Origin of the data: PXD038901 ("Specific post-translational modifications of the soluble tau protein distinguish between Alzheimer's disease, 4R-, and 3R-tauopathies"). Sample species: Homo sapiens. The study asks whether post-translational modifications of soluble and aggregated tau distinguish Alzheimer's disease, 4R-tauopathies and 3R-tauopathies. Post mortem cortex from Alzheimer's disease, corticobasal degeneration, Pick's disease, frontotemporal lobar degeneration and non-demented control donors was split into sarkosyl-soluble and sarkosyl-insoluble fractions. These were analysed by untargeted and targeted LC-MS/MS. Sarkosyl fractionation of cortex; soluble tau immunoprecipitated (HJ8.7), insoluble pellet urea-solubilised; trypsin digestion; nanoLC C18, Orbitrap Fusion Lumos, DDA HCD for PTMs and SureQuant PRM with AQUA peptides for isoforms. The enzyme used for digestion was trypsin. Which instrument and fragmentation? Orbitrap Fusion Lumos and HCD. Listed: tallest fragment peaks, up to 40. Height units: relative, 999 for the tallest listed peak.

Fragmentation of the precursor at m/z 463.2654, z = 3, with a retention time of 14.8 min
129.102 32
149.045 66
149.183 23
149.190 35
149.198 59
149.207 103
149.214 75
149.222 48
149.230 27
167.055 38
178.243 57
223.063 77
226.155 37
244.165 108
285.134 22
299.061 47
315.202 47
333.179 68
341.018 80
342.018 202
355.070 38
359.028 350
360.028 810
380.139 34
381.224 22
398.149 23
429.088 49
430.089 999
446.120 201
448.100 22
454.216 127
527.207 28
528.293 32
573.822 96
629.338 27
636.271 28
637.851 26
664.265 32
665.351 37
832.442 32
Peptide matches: {"LQTARPPTAHPAK": "probable"}
PTMs: none
Chemical formula: C61H102N20O17
Precursor error: +0.9 ppm
Explained intensity: 6%
Cleavages seen: 3 of 12
Species: Homo sapiens
Precursor neutral mass: 1386.774 Da
Annotated peaks:
ion	m/z
y1-H2O	129.10
y3	315.20
b10-H2O²⁺	528.29
y11²⁺	573.82
y12-NH3²⁺	629.34
y12²⁺	637.85